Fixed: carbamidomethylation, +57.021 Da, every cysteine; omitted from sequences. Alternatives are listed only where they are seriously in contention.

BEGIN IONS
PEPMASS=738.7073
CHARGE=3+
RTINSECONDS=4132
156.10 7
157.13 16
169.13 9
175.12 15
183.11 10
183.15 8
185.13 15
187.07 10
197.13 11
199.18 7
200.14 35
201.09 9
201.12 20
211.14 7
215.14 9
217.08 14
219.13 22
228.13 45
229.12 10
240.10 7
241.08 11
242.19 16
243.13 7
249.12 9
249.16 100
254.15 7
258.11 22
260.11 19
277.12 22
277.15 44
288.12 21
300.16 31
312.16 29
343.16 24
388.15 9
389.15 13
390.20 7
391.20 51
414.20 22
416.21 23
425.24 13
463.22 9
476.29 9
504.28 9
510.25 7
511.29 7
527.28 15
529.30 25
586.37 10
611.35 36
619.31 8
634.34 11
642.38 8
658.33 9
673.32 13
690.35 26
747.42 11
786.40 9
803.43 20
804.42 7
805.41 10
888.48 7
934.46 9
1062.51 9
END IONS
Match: YINIDALMQEFELKSEALS (confident)
Elemental formula: C99H156N22O33S
Monoisotopic mass: 2213.0926 Da
Precursor error: +3.4 ppm
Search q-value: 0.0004
Protein: ParA chromosome partitioning protein (VSAL_I0058, B6EP07)
Precursor neutral mass: 2213.100 Da
Order not fixed by the main ion series: Y1-I2, M8-E12, K14-A17, L18-S19
Peak annotations: {"201.12": "y2-H2O", "219.13": "y2", "249.16": "a2", "277.15": "b2", "288.12": "int. SEA", "300.16": "int. IDA", "343.16": "int. NID", "389.15": "int. MQE", "390.20": "int. FEL", "391.20": "b3", "414.20": "int. NIDA", "416.21": "int. KSEA", "476.29": "a4", "504.28": "b4", "619.31": "b5", "634.34": "y6", "673.32": "b6-NH3", "690.35": "b6", "747.42": "y7", "786.40": "b7-NH3", "803.43": "b7"}

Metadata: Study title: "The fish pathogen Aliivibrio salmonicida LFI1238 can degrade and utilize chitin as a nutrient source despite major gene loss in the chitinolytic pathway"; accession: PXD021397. Species sampled: Aliivibrio salmonicida LFI1238. Sample conditions: strain: LFI1238; medium: minimal medium with 1% beta-chitin as sole carbon source; time: mid-exponential phase. The proteins had been digested by trypsin. Precursors were fragmented using HCD; instrument: Q Exactive.